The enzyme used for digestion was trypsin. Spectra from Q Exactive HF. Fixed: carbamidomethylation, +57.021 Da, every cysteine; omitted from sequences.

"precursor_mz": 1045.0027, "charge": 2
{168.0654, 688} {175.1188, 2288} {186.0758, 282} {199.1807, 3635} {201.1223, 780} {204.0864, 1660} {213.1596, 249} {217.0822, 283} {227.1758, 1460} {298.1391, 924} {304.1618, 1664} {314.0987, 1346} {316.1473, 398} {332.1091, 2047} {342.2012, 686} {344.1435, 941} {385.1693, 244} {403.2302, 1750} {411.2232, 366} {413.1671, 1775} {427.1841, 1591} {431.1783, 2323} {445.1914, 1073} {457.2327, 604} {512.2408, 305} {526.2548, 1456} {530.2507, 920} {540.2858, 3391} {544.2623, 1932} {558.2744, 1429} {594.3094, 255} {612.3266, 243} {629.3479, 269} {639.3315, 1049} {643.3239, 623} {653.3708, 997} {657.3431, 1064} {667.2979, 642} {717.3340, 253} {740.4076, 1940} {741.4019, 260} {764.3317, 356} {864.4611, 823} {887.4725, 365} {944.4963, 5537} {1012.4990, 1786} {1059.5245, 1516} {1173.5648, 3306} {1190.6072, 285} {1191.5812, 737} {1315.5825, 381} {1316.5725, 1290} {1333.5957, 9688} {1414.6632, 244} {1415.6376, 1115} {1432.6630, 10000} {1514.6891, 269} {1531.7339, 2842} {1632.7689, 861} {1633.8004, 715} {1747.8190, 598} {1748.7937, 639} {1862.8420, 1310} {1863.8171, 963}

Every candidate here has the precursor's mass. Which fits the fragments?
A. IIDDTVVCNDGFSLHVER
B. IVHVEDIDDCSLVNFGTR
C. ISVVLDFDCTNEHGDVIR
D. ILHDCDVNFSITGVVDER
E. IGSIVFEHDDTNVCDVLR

A
Match counts for b and y ions: 22 for A, 3 for B, 3 for C, 5 for D and 1 for E.

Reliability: secure
Assigned peaks:
- 175.1188: y1
- 199.1807: a2
- 201.1223: internal TV
- 217.0822: internal DT
- 227.1758: b2
- 304.1618: y2
- 314.0987: internal DDT-H2O
- 332.1091: internal DDT
- 342.2012: b3
- 344.1435: internal IDD
- 403.2302: y3
- 431.1783: internal DDTV
- 445.1914: internal IDDT
- 457.2327: b4
- 540.2858: y4
- 558.2744: b5
- 629.3479: a6
- 639.3315: b6-H2O
- 653.3708: y5
- 657.3431: b6
- 667.2979: y11^2
- 740.4076: y6
- 887.4725: y7
- 944.4963: y8
- 1059.5245: y9
- 1173.5648: y10
- 1315.5825: y11-H2O
- 1316.5725: y11-NH3
- 1333.5957: y11
- 1414.6632: y12-H2O
- 1415.6376: y12-NH3
- 1432.6630: y12
- 1514.6891: y13-NH3
- 1531.7339: y13
- 1632.7689: y14
- 1747.8190: y15
- 1862.8420: y16